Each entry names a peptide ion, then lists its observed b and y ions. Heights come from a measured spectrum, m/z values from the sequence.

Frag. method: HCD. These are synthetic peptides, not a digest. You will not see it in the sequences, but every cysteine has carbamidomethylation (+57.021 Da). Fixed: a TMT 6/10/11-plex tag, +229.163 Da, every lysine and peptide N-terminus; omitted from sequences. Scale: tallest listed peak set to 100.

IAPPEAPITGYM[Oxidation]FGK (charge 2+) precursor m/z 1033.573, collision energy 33
"414.2914","100" <b(2)>
"343.2543","51" <b(1)>
"826.9314","34" <y(13)^2>
"808.4766","16" <b(6)>
"737.4395","12" <b(5)>
"1258.6703","11" <y(9)>
"433.2972","9" <y(2)>
"1652.8556","9" <y(13)>
"511.3441","8" <b(3)>
"580.3656","8" <y(3)>
"376.2757","6" <y(1)>
"1048.5334","5" <y(7)>
"947.4858","4" <y(6)>
"1329.7074","4" <y(10)>
"727.4010","3" <y(4)>
"862.4500","3" <y(14)^2>
"1018.6135","3" <b(8)>
"1555.8027","3" <y(12)>
"629.8388","2" <y(9)^2>
"778.4050","2" <y(12)^2>
"890.4644","2" <y(5)>
"1119.6611","2" <b(9)>
"1723.8927","2" <y(14)>
"1176.6826","1" <b(10)>
"1339.7460","1" <b(11)>

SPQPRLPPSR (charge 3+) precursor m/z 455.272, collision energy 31
"175.1190","100" <y(1)>
"595.3481","84" <b(9)^2>
"456.2565","78" <y(4)>
"454.7794","77" <b(6)^2>
"542.3136","62" <b(3)>
"398.2374","48" <b(5)^2>
"524.3065","35" <y(9)^2>
"569.3406","32" <y(5)>
"317.2022","23" <b(1)>
"228.6319","18" <y(4)^2>
"359.2037","13" <y(3)>
"411.7509","12" <y(7)^2>
"503.3058","12" <b(7)^2>
"551.8322","8" <b(8)^2>

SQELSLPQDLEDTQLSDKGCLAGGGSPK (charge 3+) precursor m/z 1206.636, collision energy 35
"774.4195","100" <b(5)>
"887.5035","83" <b(6)>
"473.3285","81" <y(2)>
"574.3034","64" <b(3)>
"745.4317","62" <y(11)^2>
"376.2757","48" <y(1)>
"687.3875","47" <b(4)>
"731.4249","38" <y(6)>
"1017.5563","29" <y(16)^2>
"1366.2023","29" <y(22)^2>
"802.4620","24" <y(7)>
"1075.5768","24" <y(9)>
"1227.6418","22" <b(9)>
"317.2022","21" <b(1)>
"1132.5983","19" <y(10)>
"445.2608","17" <b(2)>
"1489.8561","16" <y(11)>
"617.3820","14" <y(4)>
"674.4034","14" <y(5)>
"846.4612","14" <y(13)^2>
"1196.1332","14" <y(19)^2>
"560.3605","10" <y(3)>
"903.0032","10" <y(14)^2>
"915.5461","10" <y(8)>
"1112.6149","10" <b(8)>
"1584.7954","10" <b(12)>
"1691.9150","9" <y(13)>
"1253.6466","7" <y(20)^2>

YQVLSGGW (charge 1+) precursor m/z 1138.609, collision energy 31
"521.2921","100" <b(2)>
"620.3605","92" <b(3)>
"733.4446","74" <b(4)>
"820.4766","35" <b(5)>
"393.2336","32" <b(1)>
"934.5195","22" <b(7)>
"877.4981","20" <b(6)>
"519.2562","3" <y(5)>
"205.0972","2" <y(1)>
"262.1186","2" <y(2)>
"406.1721","2" <y(4)>
"319.1401","1" <y(3)>

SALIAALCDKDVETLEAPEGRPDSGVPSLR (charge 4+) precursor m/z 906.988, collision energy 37
"715.4097","100" <y(7)>
"719.3759","92" <y(14)^2>
"570.8096","65" <y(11)^2>
"175.1190","60" <y(1)>
"808.9578","58" <b(11)^2>
"827.7764","56" <y(21)^3>
"501.3234","55" <b(3)>
"614.4075","50" <b(4)>
"927.4894","50" <y(9)>
"1094.6005","47" <b(16)^2>
"685.4446","40" <b(5)>
"756.4817","37" <b(6)>
"970.8476","34" <b(23)^3>
"388.2393","33" <b(2)>
"1005.0186","30" <y(19)^2>
"1144.6234","26" <b(9)>
"317.2022","25" <b(1)>
"472.2878","22" <y(4)>
"923.0132","22" <b(13)^2>
"890.9630","20" <y(17)^2>
"973.5371","20" <b(14)^2>
"1004.5150","19" <y(26)^3>
"869.5658","18" <b(7)>
"1130.1190","18" <b(17)^2>
"900.1544","17" <b(21)^3>
"1150.9446","15" <b(29)^3>
"858.4919","13" <b(12)^2>
"955.4843","13" <y(18)^2>
"1062.5320","13" <y(20)^2>
"1103.5835","13" <y(29)^3>
"683.8573","12" <y(13)^2>
"1030.0791","12" <b(15)^2>
"1051.8883","12" <b(26)^3>
"751.4443","11" <b(10)^2>
"1378.6897","9" <y(23)^2>
"840.4392","8" <y(16)^2>
"980.8360","8" <y(25)^3>
"628.3777","7" <y(6)>
"919.4623","7" <y(23)^3>
"957.1570","7" <y(24)^3>
"1018.8654","7" <b(25)^3>
"1113.2499","7" <b(28)^3>
"1243.1666","7" <b(19)^2>
"783.8972","6" <y(15)^2>
"830.4366","6" <y(8)>
"288.2030","4" <y(2)>
"866.1187","4" <y(22)^3>
"1029.5964","4" <b(8)>
"1140.6119","4" <y(11)>
"1470.7504","4" <y(25)^2>
"464.2484","3" <y(9)^2>
"1241.1610","3" <y(21)^2>
"1271.6774","3" <b(20)^2>
"1298.6744","3" <y(22)^2>
"542.2989","2" <y(10)^2>
"635.3309","2" <y(12)^2>
"375.2350","1" <y(3)>
"670.3481","1" <y(19)^3>

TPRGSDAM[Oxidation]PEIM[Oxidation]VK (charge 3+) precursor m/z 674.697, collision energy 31
"422.2297","100" <b(6)^2>
"644.3137","38" <b(10)^2>
"531.2660","37" <b(8)^2>
"481.2831","28" <y(6)^2>
"376.2757","27" <y(1)>
"622.3796","25" <y(3)>
"475.3441","23" <y(2)>
"961.5590","20" <y(6)>
"700.8557","19" <b(11)^2>
"1061.5247","17" <b(8)>
"735.4636","15" <y(4)>
"457.7483","10" <b(7)^2>
"1179.6315","9" <y(8)>
"774.3734","8" <b(12)^2>
"843.4522","8" <b(6)>
"331.2179","7" <b(1)>
"292.6895","4" <b(3)^2>
"823.9076","4" <b(13)^2>
"846.4365","4" <y(13)^2>
"864.5062","4" <y(5)>
"914.4893","4" <b(7)>
"368.2354","3" <y(4)^2>
"579.7924","3" <b(9)^2>
"1287.6201","3" <b(10)>
"311.6934","2" <y(3)^2>
"364.7163","1" <b(5)^2>
"590.3194","1" <y(8)^2>
"1400.7041","1" <b(11)>

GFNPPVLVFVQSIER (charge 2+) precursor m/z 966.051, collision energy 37
"548.3030","100" <b(3)>
"1383.7994","80" <y(12)>
"434.2601","38" <b(2)>
"1286.7467","36" <y(11)>
"287.1917","32" <b(1)>
"175.1190","29" <y(1)>
"841.4769","24" <b(6)>
"954.5610","20" <b(7)>
"645.3558","18" <b(4)>
"1090.6255","18" <y(9)>
"1497.8424","18" <y(13)>
"878.4730","16" <y(7)>
"977.5414","15" <y(8)>
"1053.6294","14" <b(8)>
"692.4034","11" <y(12)^2>
"731.4046","9" <y(6)>
"632.3362","8" <y(5)>
"504.2776","6" <y(4)>
"1189.6940","6" <y(10)>
"1200.6979","6" <b(9)>
"1299.7662","5" <b(10)>
"1644.9108","5" <y(14)>
"304.1616","4" <y(2)>
"417.2456","2" <y(3)>

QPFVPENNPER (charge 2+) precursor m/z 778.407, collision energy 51
"358.2288","100" <b(1)>
"175.1190","69" <y(1)>
"602.3500","29" <b(3)>
"401.2143","22" <y(3)>
"455.2816","17" <b(2)>
"629.3002","9" <y(5)>
"701.4184","9" <b(4)>
"855.3955","7" <y(7)>
"515.2573","5" <y(4)>
"304.1616","4" <y(2)>
"428.2014","2" <y(7)^2>
"758.3428","2" <y(6)>
"954.4639","1" <y(8)>
"1198.5851","1" <y(10)>